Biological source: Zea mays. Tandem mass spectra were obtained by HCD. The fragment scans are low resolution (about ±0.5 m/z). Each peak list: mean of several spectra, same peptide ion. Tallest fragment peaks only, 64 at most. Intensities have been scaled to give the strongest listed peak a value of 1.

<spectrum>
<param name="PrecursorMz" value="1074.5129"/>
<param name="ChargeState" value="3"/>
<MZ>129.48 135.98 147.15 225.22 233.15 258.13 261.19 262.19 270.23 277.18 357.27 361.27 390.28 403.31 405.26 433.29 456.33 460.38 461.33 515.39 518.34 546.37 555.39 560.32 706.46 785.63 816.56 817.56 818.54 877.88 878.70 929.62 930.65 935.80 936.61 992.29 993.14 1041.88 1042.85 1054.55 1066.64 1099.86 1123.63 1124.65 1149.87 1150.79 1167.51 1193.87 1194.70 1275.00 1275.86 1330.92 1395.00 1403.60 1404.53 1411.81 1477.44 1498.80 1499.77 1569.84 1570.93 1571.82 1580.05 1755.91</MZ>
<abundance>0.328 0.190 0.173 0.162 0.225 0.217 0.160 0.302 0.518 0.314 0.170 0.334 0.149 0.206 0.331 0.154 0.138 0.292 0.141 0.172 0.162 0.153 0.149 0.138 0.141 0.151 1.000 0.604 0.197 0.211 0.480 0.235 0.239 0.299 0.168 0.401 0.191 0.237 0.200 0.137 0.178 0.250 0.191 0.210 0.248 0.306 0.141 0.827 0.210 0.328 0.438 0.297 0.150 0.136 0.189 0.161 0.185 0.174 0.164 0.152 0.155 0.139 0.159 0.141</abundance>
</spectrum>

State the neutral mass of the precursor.
With 1.00728 as the proton mass, (m/z − 1.00728) × 3 = 3220.517 Da.

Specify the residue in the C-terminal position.
Lysine, written K.

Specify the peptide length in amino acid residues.
The peptide has 29 residues.

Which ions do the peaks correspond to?
147.15  y1
262.19  y2
361.27  y3
460.38  y4
816.56  y7
929.62  y8
1066.64  y9
1123.63  y10
1411.81  y12
706.46  y12 2+
1498.80  y13
1569.84  y14
785.63  y14 2+
877.88  y16 2+
992.29  y18 2+
1041.88  y19 2+
1149.87  y21 2+
1275.00  y23 2+
1403.60  y25 2+
270.23  b3
546.37  b5
935.80  y17 2+ or y25 3+
817.56  y7 M+1
1499.77  y13 M+1
1570.93  y14 M+1

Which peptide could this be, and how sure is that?
GVIFEQYSTDVLDGQASC(cam)QGHLPC(cam)VVVDK [high, 99%]